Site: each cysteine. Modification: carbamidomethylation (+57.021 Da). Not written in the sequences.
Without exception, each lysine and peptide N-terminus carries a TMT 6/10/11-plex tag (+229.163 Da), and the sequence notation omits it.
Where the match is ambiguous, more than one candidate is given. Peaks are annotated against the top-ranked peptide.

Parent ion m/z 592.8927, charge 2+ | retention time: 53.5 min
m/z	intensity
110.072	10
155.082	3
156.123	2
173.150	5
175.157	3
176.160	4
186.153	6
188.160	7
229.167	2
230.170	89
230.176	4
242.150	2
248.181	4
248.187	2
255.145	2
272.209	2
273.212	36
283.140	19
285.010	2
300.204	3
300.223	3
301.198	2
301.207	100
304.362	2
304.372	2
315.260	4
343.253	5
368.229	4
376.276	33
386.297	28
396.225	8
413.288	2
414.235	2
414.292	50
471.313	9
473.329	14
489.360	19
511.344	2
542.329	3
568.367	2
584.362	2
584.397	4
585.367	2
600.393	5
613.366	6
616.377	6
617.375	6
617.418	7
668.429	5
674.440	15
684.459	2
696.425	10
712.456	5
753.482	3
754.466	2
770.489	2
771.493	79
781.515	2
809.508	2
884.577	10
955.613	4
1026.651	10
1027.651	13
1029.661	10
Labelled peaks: 376.28 y1, 489.36 y2, 617.42 y3, 674.44 y4, 771.49 y5, 884.58 y6, 301.21 b1, 414.29 b2, 511.34 b3, 568.37 b4, 696.43 b5, 809.51 b6, 600.39 y3-NH3, 754.47 y5-NH3, 273.21 a1, 386.30 a2, 668.43 a5, 781.52 a6, 155.08 int. PG, 242.15 int. QL, 283.14 int. PGQ, 396.23 int. LPGQ, 230.17 tag ion
Best match: ALPGQLK, probability 85%; alternatively other, probability 15%
Mods: only the fixed ones | Calculated monoisotopic mass: 1183.7694 Da | Matched intensity: 74% | Order not shown by the fragments: none

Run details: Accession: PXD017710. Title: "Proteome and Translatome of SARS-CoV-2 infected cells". The sample was obtained from Homo sapiens. Recorded for this sample: run type: fraction series; material: cells; fraction: 8. The digestion used trypsin. Instrument: Q Exactive HF, HCD.